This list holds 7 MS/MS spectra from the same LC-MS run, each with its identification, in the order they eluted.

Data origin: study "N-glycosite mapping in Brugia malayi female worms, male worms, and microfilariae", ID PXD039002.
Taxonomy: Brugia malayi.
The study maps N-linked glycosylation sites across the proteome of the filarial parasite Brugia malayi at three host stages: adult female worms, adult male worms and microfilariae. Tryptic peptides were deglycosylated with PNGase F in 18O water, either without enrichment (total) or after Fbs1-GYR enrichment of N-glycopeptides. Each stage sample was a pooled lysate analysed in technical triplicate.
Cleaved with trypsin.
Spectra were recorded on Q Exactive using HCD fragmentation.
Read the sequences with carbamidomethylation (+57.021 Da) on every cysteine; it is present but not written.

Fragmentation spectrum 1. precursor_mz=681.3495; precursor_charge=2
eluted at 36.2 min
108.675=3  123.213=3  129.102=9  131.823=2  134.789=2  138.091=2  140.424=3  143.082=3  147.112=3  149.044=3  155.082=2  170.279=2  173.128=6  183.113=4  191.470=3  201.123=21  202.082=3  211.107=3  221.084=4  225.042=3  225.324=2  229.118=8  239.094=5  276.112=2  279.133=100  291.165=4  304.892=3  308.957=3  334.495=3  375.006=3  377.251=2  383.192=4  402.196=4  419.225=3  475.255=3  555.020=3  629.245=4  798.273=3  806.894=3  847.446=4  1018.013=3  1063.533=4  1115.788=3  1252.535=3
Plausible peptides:
1) EVATNSELVQSGK (prob. 90%)
Bond coverage: 5 of 12; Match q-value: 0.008; Order taken from the database: E1-V2, A3-N5, S6-V9, S11-G12
Annotated peaks:
  147.11 y1
  291.17 y3
  419.23 y4
  847.45 y8
  229.12 b2
  129.10 y1-H2O
  402.20 y4-NH3
  211.11 b2-H2O
  383.19 b4-H2O
  201.12 a2

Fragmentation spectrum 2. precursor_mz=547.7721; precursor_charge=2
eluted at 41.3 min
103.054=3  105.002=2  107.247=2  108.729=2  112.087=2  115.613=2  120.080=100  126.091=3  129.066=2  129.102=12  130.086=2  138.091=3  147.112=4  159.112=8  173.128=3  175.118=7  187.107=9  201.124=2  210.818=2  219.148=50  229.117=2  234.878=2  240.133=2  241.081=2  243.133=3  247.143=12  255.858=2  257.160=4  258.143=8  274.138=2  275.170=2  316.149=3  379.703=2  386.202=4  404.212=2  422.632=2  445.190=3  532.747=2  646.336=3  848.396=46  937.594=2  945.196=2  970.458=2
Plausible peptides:
1) FVSDIEEQK (prob. 85%)
Bond coverage: 5 of 8; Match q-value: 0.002; Order taken from the database: F1-V2, S3-D4, I5-E6
Annotated peaks:
  147.11 y1
  275.17 y2
  404.21 y3
  646.34 y5
  848.40 y7
  247.14 b2
  129.10 y1-H2O
  130.09 y1-NH3
  257.16 y2-H2O
  258.14 y2-NH3
  386.20 y3-H2O
  219.15 a2
  159.11 internal VS-CO
  187.11 internal VS
  201.12 internal DI-CO
  229.12 internal DI
  243.13 internal IE
  316.15 internal SDI
  445.19 internal SDIE
  120.08 F immonium

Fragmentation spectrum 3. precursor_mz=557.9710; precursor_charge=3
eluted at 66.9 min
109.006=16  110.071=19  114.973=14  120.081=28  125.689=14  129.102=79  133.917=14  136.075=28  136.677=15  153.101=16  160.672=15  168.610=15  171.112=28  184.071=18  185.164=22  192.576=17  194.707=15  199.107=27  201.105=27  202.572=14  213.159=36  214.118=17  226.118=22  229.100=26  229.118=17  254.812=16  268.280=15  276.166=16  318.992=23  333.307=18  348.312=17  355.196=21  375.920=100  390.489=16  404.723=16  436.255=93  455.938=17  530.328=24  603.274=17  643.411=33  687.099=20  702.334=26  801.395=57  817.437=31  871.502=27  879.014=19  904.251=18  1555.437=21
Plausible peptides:
1) VKDTEEVPMILVGNK (prob. 85%)
Bond coverage: 4 of 14; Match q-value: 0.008; Order taken from the database: V1-E6, P8-M9, L11-K15
Annotated peaks:
  530.33 y5
  643.41 y6
  871.50 y8
  436.26 y8++
  702.33 b6
  801.40 b7
  129.10 y1-H2O

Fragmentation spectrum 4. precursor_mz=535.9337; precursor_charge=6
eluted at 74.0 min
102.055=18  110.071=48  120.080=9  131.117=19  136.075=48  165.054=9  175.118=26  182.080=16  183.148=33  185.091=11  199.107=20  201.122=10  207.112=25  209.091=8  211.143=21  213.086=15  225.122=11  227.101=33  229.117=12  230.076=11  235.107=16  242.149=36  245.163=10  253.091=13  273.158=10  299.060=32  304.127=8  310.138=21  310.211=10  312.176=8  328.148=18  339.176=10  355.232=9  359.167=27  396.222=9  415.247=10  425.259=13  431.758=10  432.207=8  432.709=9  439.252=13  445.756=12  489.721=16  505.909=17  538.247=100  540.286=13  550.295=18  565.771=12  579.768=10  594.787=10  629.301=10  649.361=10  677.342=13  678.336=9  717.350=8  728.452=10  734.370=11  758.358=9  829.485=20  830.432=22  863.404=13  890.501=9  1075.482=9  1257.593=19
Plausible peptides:
1) YASICQQHGLVPIVEPETLPDGEHDLHR (prob. 99%)
Bond coverage: 14 of 27; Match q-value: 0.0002; Order taken from the database: Y1-A2, S3-L10, P12-I13, V14-E15, P16-T18, G22-E23
Annotated peaks:
  175.12 y1
  312.18 y2
  425.26 y3
  540.29 y4
  677.34 y5
  339.18 y5++
  863.40 y7
  432.21 y7++
  489.72 y8++
  1075.48 y9
  538.25 y9++
  359.17 y9+++
  594.79 y10++
  758.36 y13++
  505.91 y13+++
  235.11 b2
  579.77 b10++
  1257.59 b11
  629.30 b11++
  734.37 b13++
  304.13 b3-H2O
  207.11 a2
  183.15 internal PI-CO
  185.09 internal PD-CO
  199.11 internal EP-CO
  201.12 internal SI
  209.09 internal EP-H2O
  211.14 internal PI
  213.09 internal PD
  227.10 internal EP
  229.12 internal VE
  253.09 internal HD
  310.14 internal PET-H2O
  310.21 internal LVP
  328.15 internal PET
  439.25 internal PIVE
  102.06 E immonium
  110.07 H immonium
  136.08 Y immonium
  432.71 y7++ isotope

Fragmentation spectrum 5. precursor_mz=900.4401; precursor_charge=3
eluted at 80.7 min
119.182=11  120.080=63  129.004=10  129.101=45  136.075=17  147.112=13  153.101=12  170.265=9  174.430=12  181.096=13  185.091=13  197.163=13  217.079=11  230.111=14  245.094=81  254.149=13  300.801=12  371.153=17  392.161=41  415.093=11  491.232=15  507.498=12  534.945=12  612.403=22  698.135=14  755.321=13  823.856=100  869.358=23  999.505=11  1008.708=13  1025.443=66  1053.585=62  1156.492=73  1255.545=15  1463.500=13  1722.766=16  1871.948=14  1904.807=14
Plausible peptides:
1) KVIISAPSADAPM(+15.99)FVMGVNNDTYDK (prob. 90%)
Bond coverage: 8 of 24; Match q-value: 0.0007; Order taken from the database: K1-A6, P7-A11, P12-F14, G17-V18, N20-D24
Annotated peaks:
  147.11 y1
  755.32 y6
  869.36 y7
  1025.44 y9
  1156.49 y10
  1255.55 y11
  823.86 y14++
  612.40 b6
  1053.59 b11
  129.10 y1-H2O
  185.09 internal PS
  217.08 internal DT
  245.09 internal PM(+15.99)
  371.15 internal PSAD
  392.16 internal PM(+15.99)F
  491.23 internal PM(+15.99)FV
  120.08 F immonium
  136.08 Y immonium

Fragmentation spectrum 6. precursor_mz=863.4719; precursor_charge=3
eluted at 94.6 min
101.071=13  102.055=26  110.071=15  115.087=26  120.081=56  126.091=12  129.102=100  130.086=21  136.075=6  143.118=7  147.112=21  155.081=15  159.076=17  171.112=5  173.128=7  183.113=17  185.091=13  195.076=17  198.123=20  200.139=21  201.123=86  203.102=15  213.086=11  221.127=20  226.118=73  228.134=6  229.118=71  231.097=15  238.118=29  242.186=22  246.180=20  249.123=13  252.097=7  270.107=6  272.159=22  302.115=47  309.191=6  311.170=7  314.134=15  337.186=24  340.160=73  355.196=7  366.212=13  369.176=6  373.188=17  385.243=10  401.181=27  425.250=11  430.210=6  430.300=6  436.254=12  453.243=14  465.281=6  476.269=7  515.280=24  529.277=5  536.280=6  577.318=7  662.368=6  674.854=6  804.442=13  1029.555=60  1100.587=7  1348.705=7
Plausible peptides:
1) VETGILKPGM(+15.99)VVTFAPQNITTEVK (prob. 85%)
Bond coverage: 9 of 23; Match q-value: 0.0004; Order taken from the database: V1-E2, T3-V12, T13-F14, P16-Q17, N18-I19, T21-E22
Annotated peaks:
  147.11 y1
  246.18 y2
  476.27 y4
  577.32 y5
  804.44 y7
  1029.56 y9
  515.28 y9++
  1100.59 y10
  1348.71 y12
  674.85 y12++
  229.12 b2
  129.10 y1-H2O
  130.09 y1-NH3
  369.18 b4-H2O
  662.37 b13-H2O++
  201.12 a2
  272.16 internal TGI
  302.12 internal PGM(+15.99)
  340.16 internal PQN
  385.24 internal TGIL
  401.18 internal PGM(+15.99)V
  430.21 internal KPGM(+15.99)
  453.24 internal PQNI
  101.07 Q immonium
  102.06 E immonium
  120.08 F immonium

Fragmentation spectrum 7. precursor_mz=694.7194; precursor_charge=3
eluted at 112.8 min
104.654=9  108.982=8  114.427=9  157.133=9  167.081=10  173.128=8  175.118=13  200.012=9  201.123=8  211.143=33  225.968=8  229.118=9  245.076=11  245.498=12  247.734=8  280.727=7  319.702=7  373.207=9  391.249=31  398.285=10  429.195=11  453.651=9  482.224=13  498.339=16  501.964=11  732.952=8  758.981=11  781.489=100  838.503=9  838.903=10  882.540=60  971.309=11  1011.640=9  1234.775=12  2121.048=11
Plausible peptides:
1) EDLAAALSSASAITPSVPIIR (prob. 90%)
Bond coverage: 6 of 20; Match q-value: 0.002; Order taken from the database: E1-D2, L3-A4, A5-I13, P15-V17, P18-I20
Annotated peaks:
  175.12 y1
  498.34 y4
  781.49 y7
  391.25 y7++
  882.54 y8
  245.08 b2
  429.20 b4
  482.22 b5-H2O
  173.13 internal LS-CO
  201.12 internal LS
  211.14 internal PI
  229.12 internal DL
  373.21 internal SAIT